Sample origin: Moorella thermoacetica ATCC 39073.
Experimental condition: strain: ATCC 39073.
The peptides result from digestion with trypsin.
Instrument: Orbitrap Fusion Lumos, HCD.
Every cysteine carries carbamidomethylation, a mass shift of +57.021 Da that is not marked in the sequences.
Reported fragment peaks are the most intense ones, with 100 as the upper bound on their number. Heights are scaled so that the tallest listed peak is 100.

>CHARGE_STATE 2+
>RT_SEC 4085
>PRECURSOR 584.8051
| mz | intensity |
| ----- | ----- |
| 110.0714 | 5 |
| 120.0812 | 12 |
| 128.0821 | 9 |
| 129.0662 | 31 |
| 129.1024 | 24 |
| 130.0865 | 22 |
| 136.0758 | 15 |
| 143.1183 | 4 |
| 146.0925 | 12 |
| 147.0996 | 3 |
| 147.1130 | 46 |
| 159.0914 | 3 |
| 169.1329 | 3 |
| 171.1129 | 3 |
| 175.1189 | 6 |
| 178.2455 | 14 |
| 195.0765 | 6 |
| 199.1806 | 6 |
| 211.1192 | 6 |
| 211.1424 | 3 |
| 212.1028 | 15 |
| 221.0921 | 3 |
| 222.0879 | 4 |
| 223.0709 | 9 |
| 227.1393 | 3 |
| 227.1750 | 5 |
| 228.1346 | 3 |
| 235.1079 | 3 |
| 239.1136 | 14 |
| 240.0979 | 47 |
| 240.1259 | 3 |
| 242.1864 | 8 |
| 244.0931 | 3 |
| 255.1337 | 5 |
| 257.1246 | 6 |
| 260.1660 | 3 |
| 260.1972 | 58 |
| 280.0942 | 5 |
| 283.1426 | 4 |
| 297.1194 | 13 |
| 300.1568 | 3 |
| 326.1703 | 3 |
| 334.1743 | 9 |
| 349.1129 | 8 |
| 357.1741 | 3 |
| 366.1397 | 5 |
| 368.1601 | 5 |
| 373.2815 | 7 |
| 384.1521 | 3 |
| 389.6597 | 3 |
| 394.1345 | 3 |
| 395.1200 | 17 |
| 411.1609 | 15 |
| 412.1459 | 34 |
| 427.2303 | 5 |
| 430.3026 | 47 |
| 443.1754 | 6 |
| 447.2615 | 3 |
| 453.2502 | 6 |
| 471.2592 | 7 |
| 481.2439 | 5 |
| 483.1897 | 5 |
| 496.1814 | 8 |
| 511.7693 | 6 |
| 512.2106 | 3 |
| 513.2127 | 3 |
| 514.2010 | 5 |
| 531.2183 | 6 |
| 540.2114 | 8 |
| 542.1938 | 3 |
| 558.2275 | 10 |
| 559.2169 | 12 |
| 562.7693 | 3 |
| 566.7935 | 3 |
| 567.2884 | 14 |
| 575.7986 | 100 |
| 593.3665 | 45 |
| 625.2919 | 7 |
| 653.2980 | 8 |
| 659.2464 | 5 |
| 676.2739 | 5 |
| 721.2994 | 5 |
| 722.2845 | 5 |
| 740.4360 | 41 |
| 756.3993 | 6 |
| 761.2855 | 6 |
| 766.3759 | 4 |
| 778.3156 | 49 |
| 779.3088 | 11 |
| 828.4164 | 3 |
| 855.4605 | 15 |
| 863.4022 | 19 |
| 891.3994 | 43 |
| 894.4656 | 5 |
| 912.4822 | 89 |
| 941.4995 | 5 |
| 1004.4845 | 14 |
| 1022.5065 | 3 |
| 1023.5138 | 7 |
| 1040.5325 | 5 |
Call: QQGDFYGILK
Certainty: 0.99
Mods: none
Elemental formula: C54H81N13O16
Calculated mass: 1167.5924 Da
Precursor error: +2.8 ppm
Share of listed intensity explained: 70%
Bond coverage: 9 of 9
Observed mass: 1167.596 Da
Termini: one end was not made by the enzyme
Residues whose order the peaks leave open: none
Peaks accounted for:
120.08 → imm F
129.10 → y1-H2O
130.09 → y1-NH3
136.08 → imm Y
143.12 → GI-CO internal
147.11 → y1
171.11 → GI internal
199.18 → IL-CO internal
221.09 → YG internal
227.18 → IL internal
239.11 → b2-H2O
240.10 → b2-NH3
242.19 → y2-H2O
257.12 → b2
260.20 → y2
297.12 → b3-NH3
334.17 → YGI internal
368.16 → FYG internal
373.28 → y3
411.16 → b4-H2O
412.15 → b4-NH3
430.30 → y4
447.26 → YGIL internal
481.24 → FYGI internal
483.19 → GDFY internal
511.77 → y9-H2O²⁺
558.23 → b5-H2O
559.22 → b5-NH3
575.80 → parent-H2O²⁺
593.37 → y5
721.30 → b6-H2O
722.28 → b6-NH3
740.44 → y6
778.32 → b7-H2O
855.46 → y7
891.40 → b8-H2O
894.47 → y8-H2O
912.48 → y8
1004.48 → b9-H2O
1023.51 → y9-NH3
1040.53 → y9